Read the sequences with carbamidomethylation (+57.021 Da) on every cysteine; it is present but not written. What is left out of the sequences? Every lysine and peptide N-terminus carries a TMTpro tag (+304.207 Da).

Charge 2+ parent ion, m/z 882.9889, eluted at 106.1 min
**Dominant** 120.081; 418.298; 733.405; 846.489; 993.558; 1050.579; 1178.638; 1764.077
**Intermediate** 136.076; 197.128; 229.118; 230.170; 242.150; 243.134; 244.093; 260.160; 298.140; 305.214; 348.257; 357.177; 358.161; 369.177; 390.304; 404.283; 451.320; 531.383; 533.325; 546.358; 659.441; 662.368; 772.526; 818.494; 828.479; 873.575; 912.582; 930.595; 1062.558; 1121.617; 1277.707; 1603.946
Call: VEEAIFGAGVLDQL, 0.99
Mods: only the fixed ones; Formula: C74[13C]7H130N16[15N]2O25; Theoretical neutral mass: 1763.9630 Da; Mass error: +0.1 ppm; Bonds covered: 11 of 13; Measured neutral mass: 1763.963 Da
Peaks accounted for: 120.081 (imm. F); 229.118 (internal-LD); 242.150 (y2-H2O); 243.134 (y2-NH3); 244.093 (internal-DQ); 260.160 (y2); 305.214 (tag ion); 357.177 (y3-H2O); 358.161 (y3-NH3); 404.283 (b1); 533.325 (b2); 662.368 (b3); 733.405 (b4); 818.494 (a5); 828.479 (b5-H2O); 846.489 (b5); 993.558 (b6); 1050.579 (b7); 1121.617 (b8); 1178.638 (b9); 1277.707 (b10)

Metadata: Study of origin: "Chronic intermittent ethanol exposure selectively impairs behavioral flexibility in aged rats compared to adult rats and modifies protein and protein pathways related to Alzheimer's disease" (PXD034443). The sample originates from Rattus norvegicus. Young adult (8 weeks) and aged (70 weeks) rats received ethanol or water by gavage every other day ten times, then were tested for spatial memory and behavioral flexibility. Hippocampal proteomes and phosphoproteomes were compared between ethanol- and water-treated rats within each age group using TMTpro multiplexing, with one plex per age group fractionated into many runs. Recorded for this sample: material: hippocampus; time: aged (70 weeks old at start); tmt mix: ethanol gavage and water gavage rats; fraction: 22. The peptides come from proteins digested with trypsin. Note that the instrument was Q Exactive HF.